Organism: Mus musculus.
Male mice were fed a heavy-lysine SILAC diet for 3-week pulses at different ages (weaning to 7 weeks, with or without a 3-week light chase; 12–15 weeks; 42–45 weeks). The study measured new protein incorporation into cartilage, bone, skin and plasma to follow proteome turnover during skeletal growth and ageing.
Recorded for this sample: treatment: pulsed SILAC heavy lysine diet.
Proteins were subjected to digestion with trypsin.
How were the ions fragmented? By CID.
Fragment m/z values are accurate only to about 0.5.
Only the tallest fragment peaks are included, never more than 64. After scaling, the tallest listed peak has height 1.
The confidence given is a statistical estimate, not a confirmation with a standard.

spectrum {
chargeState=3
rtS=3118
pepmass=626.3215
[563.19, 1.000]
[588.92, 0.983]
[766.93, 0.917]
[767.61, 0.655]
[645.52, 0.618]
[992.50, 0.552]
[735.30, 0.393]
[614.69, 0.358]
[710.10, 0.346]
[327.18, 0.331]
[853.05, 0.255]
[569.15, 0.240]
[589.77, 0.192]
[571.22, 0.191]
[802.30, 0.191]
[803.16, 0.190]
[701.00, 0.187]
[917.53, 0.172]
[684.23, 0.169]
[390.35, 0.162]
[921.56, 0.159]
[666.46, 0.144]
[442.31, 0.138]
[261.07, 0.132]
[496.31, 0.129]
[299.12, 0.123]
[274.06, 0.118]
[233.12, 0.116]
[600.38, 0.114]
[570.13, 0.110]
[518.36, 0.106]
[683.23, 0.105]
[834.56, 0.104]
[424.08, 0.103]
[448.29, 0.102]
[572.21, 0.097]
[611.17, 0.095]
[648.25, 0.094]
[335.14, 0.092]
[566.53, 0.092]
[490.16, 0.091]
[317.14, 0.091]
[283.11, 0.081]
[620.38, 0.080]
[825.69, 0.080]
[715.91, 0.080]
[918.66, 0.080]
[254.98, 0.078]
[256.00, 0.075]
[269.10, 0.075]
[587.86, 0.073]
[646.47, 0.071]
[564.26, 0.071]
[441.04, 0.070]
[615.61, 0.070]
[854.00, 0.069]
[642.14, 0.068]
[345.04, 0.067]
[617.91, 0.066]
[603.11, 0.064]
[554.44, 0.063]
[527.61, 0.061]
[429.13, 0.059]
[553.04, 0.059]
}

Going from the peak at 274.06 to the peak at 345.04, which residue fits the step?
Observed difference: 70.98. Matching residue: alanine (A). Residue mass: 71.04.

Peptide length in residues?
Residue count: 17.

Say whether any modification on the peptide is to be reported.
Reportable modification: yes; a heavy SILAC label on K17.

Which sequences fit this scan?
{"GDTANEIGQVLHFENVK[Label:13C(6)]": "99%"}

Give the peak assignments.
y10²⁺ 588.92
y13²⁺ 766.93
y11²⁺ 645.52
y12²⁺ 710.10
b4-H2O 327.18
y15²⁺ 853.05
y15³⁺ 569.15
b6-NH3 571.22
y14²⁺ 802.30
b7-NH3 684.23
y6²⁺ 390.35
y8²⁺ 496.31
b3 274.06
a4 317.14
p-H2O³⁺ 620.38
b5-H2O 441.04
b4 345.04

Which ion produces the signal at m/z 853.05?
The ion observed at m/z 853.05 is y15²⁺. It represents the last 15 residues (TANEIGQVLHFENVK), charge 2+.

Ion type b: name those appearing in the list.
b3 and b4.

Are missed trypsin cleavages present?
The peptide contains none.